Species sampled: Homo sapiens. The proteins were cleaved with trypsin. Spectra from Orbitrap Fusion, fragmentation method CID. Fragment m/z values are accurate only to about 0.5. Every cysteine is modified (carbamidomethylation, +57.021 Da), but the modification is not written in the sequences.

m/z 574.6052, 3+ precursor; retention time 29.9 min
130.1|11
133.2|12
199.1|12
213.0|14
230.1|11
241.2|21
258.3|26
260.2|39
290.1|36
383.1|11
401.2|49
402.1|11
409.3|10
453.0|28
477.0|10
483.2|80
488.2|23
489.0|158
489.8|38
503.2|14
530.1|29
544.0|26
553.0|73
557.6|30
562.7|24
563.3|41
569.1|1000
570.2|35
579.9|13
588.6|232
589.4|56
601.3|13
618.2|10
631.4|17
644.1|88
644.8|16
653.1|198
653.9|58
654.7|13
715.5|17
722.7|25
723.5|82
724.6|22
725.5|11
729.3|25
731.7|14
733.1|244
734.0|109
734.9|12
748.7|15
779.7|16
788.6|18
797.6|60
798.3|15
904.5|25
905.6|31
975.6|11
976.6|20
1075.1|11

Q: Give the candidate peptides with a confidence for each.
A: QECEAEASSVKNELK
Probability: 0.99
Lower-ranked matches: none

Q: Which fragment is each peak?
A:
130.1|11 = ?
133.2|12 = ?
199.1|12 = ?
213.0|14 = ?
230.1|11 = ?
241.2|21 = b2-NH3
258.3|26 = b2
260.2|39 = y2
290.1|36 = ?
383.1|11 = ?
401.2|49 = ?
402.1|11 = ?
409.3|10 = ?
453.0|28 = y8++
477.0|10 = ?
483.2|80 = y13-H2O+++
488.2|23 = ?
489.0|158 = ?
489.8|38 = ?
503.2|14 = ?
530.1|29 = ?
544.0|26 = y10-H2O++
553.0|73 = y10++
557.6|30 = ?
562.7|24 = ?
563.3|41 = ?
569.1|1000 = precursor-H2O+++
570.2|35 = ?
579.9|13 = ?
588.6|232 = y11++
589.4|56 = ?
601.3|13 = ?
618.2|10 = ?
631.4|17 = ?
644.1|88 = y12-H2O++
644.8|16 = ?
653.1|198 = y12++
653.9|58 = ?
654.7|13 = ?
715.5|17 = ?
722.7|25 = ?
723.5|82 = ?
724.6|22 = ?
725.5|11 = ?
729.3|25 = b6-H2O
731.7|14 = ?
733.1|244 = y13++
734.0|109 = ?
734.9|12 = ?
748.7|15 = ?
779.7|16 = ?
788.6|18 = ?
797.6|60 = y14++
798.3|15 = ?
904.5|25 = y8
905.6|31 = b8
975.6|11 = ?
976.6|20 = ?
1075.1|11 = ?

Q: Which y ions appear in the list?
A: y2, y8, y10, y11, y12, y13 and y14.

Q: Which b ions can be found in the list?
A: b2 and b8.